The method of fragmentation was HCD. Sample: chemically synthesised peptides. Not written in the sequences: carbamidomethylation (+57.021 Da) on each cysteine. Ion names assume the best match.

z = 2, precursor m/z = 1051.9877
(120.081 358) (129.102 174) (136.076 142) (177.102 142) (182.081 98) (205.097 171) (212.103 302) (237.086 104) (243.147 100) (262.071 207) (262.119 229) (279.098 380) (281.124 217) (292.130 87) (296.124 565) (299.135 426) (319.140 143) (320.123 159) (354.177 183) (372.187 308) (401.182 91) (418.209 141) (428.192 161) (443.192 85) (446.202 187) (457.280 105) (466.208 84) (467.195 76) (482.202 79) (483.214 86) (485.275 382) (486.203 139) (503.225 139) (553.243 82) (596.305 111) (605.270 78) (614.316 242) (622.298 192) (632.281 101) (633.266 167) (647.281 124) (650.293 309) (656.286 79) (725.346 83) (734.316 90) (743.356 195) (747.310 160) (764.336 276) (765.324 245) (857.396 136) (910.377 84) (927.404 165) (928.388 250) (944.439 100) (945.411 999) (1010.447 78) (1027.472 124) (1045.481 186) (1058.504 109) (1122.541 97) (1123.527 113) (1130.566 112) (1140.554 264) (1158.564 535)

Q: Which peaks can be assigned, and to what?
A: 120.081 [imm. F], 136.076 [imm. Y], 177.102 [int(FG-CO)], 182.081 [y1+], 205.097 [int(FG)], 212.103 [int(PN)], 243.147 [b3+], 262.119 [int(FN)], 279.098 [y2-NH3+], 281.124 [int(PNS-H2O)], 292.130 [int(SFG)], 296.124 [y2+], 299.135 [int(PNS)], 319.140 [int(GFN)], 354.177 [b4-H2O+], 372.187 [b4+], 443.192 [y3+], 446.202 [int(PNSF)], 457.280 [a5+], 466.208 [int(FGFN)], 482.202 [y4-H2O+], 485.275 [b5+], 503.225 [int(PNSFG)], 596.305 [b6-H2O+], 614.316 [b6+], 647.281 [y5+], 650.293 [int(PNSFGF)], 725.346 [b7-H2O+], 734.316 [y6+], 743.356 [b7+], 857.396 [b8+], 927.404 [b9-NH3+], 928.388 [y8-NH3+], 944.439 [b9+], 945.411 [y8+], 1027.472 [b10-H2O+], 1045.481 [b10+], 1058.504 [y9+], 1130.566 [a11+], 1140.554 [b11-H2O+], 1158.564 [b11+]

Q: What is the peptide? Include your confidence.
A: GGKEIEENSTLPNSFGFNY
Assignment confidence: 0.99